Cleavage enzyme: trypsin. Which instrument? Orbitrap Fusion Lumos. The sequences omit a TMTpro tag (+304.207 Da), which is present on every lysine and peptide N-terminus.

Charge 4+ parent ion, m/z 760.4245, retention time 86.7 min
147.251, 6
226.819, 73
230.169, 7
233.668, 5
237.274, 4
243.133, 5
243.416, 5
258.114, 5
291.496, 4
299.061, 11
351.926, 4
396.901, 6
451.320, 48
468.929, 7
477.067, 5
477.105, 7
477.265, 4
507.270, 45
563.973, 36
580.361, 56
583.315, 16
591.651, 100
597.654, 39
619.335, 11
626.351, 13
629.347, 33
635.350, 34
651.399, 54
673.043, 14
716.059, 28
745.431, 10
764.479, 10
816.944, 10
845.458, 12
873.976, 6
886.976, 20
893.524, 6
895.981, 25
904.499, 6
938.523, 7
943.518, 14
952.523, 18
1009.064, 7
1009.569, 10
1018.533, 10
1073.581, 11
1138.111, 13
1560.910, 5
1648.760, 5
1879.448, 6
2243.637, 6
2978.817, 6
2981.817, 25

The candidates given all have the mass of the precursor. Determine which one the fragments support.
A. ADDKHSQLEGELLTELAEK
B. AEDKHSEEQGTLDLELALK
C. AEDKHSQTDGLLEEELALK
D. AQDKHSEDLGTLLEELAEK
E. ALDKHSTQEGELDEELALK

Answer: D, AQDKHSEDLGTLLEELAEK.

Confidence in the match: 99%
Peak annotations: 451.320 y1, 580.361 y2, 651.399 y3, 764.479 y4, 893.524 y5, 619.335 b3, 396.901 b5+++, 468.929 b7+++, 507.270 b8+++, 816.944 b9++, 845.458 b10++, 563.973 b10+++, 895.981 b11++, 597.654 b11+++, 952.523 b12++, 635.350 b12+++, 1009.064 b13++, 673.043 b13+++, 1073.581 b14++, 716.059 b14+++, 1138.111 b15++, 873.976 y13-NH3++, 886.976 b11-H2O++, 943.518 b12-H2O++, 243.133 LE internal, 1009.569 b13++ iso1